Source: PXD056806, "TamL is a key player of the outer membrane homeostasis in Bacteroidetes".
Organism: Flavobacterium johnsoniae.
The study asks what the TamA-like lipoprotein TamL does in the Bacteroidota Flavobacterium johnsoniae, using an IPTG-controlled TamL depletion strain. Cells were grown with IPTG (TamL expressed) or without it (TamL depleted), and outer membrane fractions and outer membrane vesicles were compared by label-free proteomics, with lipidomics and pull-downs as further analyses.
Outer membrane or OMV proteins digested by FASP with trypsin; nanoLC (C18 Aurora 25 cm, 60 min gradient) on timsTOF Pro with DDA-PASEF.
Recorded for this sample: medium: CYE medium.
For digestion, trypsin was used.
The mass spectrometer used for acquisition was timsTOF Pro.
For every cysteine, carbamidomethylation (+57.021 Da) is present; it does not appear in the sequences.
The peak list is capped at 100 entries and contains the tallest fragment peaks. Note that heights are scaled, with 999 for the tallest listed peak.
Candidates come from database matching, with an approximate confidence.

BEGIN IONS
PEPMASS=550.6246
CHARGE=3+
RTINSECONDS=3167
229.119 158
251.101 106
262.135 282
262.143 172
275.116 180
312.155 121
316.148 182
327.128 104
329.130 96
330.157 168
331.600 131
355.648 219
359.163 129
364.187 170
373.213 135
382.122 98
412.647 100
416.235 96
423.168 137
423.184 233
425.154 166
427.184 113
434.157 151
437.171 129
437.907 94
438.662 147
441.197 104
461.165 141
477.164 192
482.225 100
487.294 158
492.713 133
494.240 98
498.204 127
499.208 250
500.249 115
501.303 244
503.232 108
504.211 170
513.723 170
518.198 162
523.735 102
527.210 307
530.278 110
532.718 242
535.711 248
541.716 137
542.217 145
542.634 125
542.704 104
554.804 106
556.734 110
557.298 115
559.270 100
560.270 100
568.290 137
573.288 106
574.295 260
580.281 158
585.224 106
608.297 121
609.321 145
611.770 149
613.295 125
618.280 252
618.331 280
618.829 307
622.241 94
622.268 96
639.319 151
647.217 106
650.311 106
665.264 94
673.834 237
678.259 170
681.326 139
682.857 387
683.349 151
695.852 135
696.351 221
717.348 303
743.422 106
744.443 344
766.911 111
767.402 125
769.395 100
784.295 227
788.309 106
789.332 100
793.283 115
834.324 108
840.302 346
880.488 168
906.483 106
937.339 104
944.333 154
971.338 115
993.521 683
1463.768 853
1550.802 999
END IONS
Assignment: VSVEEISYIEKEPK
Estimated probability: 0.99
Could also be: n/a
PTMs: none
Molecular formula: C74H120N16O26
Theoretical neutral mass: 1648.8560 Da
Mass error: -2.4 ppm
Intensity explained: 28%
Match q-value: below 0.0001
Protein's organism: Flavobacterium johnsoniae
Residues whose order the peaks leave open: E5-I6, I9-E10, E12-K14
Fragment assignments: 1550.802 -> y13, 1463.768 -> y12, 993.521 -> y8, 682.857 -> y11++, 618.829 -> y10++ isotope, 618.331 -> y10++, 501.303 -> y4, 673.834 -> y11-H2O++, 364.187 -> ISY internal, 609.321 -> y10-H2O++, 373.213 -> y3, 767.402 -> y13-NH3++, 766.911 -> y13-H2O++, 743.422 -> y6, 906.483 -> y7